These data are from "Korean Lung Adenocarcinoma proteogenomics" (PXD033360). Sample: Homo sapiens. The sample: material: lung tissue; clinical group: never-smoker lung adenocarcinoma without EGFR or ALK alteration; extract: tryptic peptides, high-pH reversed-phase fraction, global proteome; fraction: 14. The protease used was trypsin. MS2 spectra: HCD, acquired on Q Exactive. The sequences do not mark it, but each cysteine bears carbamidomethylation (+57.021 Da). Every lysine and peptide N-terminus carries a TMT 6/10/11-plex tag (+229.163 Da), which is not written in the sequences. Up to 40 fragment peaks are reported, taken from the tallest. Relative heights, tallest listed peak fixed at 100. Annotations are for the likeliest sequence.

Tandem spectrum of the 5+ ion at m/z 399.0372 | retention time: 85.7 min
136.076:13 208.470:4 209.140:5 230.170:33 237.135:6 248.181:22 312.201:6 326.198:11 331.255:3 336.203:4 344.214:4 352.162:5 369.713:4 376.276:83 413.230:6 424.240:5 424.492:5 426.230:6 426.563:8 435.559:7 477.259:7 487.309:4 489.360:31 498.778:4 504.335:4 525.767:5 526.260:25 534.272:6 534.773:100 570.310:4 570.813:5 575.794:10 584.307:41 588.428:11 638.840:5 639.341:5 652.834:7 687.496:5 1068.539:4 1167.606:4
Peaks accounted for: int(VH-CO) at 209.140, whole tag at 230.170, int(VH) at 237.135, b3^2 at 326.198, int(VHV) at 336.203, int(DVH) at 352.162, b4^2 at 369.713, y1 at 376.276, b5^2 at 413.230, b9^3 at 435.559, b6^2 at 477.259, y2 at 489.360, b7-H2O^2 at 525.767, b7-NH3^2 at 526.260, b7^2 at 534.773, b8-NH3^2 at 575.794, b8^2 at 584.307, y3 at 588.428, b9^2 at 652.834, y4 at 687.496, b7 at 1068.539, b8 at 1167.606
Shortlist:
1) RQHSSQDVHVVLK | 99%
Mods: only the fixed ones
Calculated mass: 1990.1478 Da
Error: +0.9 ppm
Explained intensity: 79%
Cleavages seen: 10 of 12
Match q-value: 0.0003
Protein's organism: Homo sapiens
Order not fixed by the main ion series: R1-H3